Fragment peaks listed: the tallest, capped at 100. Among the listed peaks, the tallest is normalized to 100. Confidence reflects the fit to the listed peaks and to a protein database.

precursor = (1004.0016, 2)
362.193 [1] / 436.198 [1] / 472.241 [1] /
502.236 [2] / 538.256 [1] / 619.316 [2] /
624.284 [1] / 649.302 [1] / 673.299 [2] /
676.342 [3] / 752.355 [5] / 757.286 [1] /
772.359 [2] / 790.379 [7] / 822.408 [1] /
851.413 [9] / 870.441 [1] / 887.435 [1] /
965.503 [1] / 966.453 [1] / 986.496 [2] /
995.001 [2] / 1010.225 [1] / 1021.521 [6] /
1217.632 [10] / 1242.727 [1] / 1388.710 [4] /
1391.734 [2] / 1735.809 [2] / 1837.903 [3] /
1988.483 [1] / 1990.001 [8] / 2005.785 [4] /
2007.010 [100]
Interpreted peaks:
y4 436.198
b5 472.241
b6 619.316
y6 624.284
b7 676.342
y7 752.355
b8-H2O 772.359
b8 790.379
y8 851.413
b9 887.435
b10 986.496
p-H2O++ 995.001
y10 1021.521
y12 1217.632
y14 1388.710
p 2007.010
Candidate peptides:
* AVTEAFGNPVGIVQSTSSDK | 99%
Chemical formula: C86H139N23O32; Calculated mass: 2005.9956 Da; Share of listed intensity explained: 82%; Measured neutral mass: 2005.989 Da; Order not shown by the fragments: A1-A5, G11-I12, S15-T16, S17-K20

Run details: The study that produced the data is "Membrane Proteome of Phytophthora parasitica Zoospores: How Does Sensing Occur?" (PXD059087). Sample from Phytophthora nicotianae. Sample conditions: material: zoospore flagella membrane fraction; time: zoospore stage; medium: V8 liquid medium, then 2% water agar for 7 days, zoospores released in water; extract: membrane-enriched (Mem-PER), SDS-PAGE gel band in-gel tryptic digest. Digestion: trypsin. The data come from timsTOF Pro.